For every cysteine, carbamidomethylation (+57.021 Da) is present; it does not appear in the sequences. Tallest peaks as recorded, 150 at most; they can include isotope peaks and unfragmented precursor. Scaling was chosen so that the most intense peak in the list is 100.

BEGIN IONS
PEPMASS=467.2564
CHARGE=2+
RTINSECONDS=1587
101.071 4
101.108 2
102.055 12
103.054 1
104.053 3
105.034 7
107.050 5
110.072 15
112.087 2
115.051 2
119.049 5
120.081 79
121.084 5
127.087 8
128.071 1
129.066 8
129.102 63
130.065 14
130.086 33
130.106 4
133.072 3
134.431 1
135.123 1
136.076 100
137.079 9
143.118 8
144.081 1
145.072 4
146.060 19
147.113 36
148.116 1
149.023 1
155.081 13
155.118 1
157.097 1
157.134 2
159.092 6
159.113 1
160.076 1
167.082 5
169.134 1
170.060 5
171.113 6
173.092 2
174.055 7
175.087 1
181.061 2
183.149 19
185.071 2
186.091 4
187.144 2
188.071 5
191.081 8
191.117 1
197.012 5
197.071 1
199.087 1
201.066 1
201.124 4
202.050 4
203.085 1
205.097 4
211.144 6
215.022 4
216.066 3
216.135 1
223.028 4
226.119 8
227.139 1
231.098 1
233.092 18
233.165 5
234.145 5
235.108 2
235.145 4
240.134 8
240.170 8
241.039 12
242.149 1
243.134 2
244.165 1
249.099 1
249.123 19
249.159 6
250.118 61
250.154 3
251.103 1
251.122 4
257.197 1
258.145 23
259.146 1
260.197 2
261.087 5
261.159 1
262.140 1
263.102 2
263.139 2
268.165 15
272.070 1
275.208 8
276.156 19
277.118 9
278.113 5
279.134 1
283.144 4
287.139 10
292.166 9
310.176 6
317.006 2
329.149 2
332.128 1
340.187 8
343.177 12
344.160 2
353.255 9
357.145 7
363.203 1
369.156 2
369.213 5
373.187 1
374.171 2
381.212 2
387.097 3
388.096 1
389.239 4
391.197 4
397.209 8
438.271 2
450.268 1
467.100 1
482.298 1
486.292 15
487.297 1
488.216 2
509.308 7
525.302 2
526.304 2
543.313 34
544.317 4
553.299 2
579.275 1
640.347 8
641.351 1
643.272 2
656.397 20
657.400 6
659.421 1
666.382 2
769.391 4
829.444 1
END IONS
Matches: {"NYLGPIEK": 0.99}
PTMs: none; Chemical formula: C43H68N10O13; Monoisotopic mass: 932.4967 Da; Mass error: +1.6 ppm; Backbone bonds with an ion: 6 of 7; Protein: Calcium uptake protein 2, mitochondrial (Micu2, Q8CD10); Location: 72-79; Taxon: Mus musculus; Order taken from the database: N1-Y2
Peak labels: 101.108 K immonium, 102.055 E immonium, 129.102 y1-H2O, 130.086 y1-NH3, 130.106 y1-H2O isotope, 136.076 Y immonium, 137.079 Y immonium isotope, 147.113 y1, 148.116 y1 isotope, 250.118 a2, 251.122 a2 isotope, 258.145 y2-H2O, 259.146 y2-H2O isotope, 261.087 b2-NH3, 268.165 internal-LGP, 276.156 y2, 278.113 b2, 340.187 internal-PIE, 363.203 a3, 373.187 b3-H2O, 374.171 b3-NH3, 389.239 y3, 391.197 b3, 397.209 internal-GPIE, 486.292 y4, 487.297 y4 isotope, 525.302 y5-H2O, 543.313 y5, 544.317 y5 isotope, 640.347 b6-H2O, 641.351 b6-H2O isotope, 656.397 y6, 657.400 y6 isotope, 769.391 b7-H2O

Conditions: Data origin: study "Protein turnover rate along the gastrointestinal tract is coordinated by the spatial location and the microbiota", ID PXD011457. Sample origin: Mus musculus. Conditions of this sample: fraction: SAX fraction pH 3. Digestion of the proteins employed trypsin. The experiment used HCD for fragmentation.